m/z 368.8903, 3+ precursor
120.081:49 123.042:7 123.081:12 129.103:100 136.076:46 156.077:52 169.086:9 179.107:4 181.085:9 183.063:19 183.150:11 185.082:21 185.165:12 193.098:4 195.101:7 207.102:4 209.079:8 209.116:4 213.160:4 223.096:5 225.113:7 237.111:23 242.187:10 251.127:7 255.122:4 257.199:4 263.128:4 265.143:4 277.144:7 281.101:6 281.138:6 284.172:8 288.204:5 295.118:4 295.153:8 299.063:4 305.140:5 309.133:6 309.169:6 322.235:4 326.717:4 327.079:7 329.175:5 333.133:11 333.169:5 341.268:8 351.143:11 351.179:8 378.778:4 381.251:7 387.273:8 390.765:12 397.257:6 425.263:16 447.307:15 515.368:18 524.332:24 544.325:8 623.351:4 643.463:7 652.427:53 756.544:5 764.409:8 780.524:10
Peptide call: KVLGYFLKH
ID confidence: very high
Modified residues: none; Monoisotopic mass: 1103.6492 Da; Bond coverage: 5 of 8; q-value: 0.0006; Organism: Homo sapiens; Measured neutral mass: 1103.649 Da
Marked peaks:
* 120.081 = imm. F
* 136.076 = imm. Y
* 156.077 = y1
* 284.172 = y2
* 381.251 = b4-NH3
* 397.257 = y3
* 544.325 = y4
* 764.409 = y6

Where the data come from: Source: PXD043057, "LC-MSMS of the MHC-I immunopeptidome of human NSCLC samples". The biological material was derived from Homo sapiens. Experimental condition: material: lung tumor tissue; clinical group: non-small cell lung carcinoma; extract: MHC class I immunoprecipitation (W6/32), eluted peptides. The peptides went into the measurement without being digested by a protease. Measurements were performed with orbitrap as the instrument.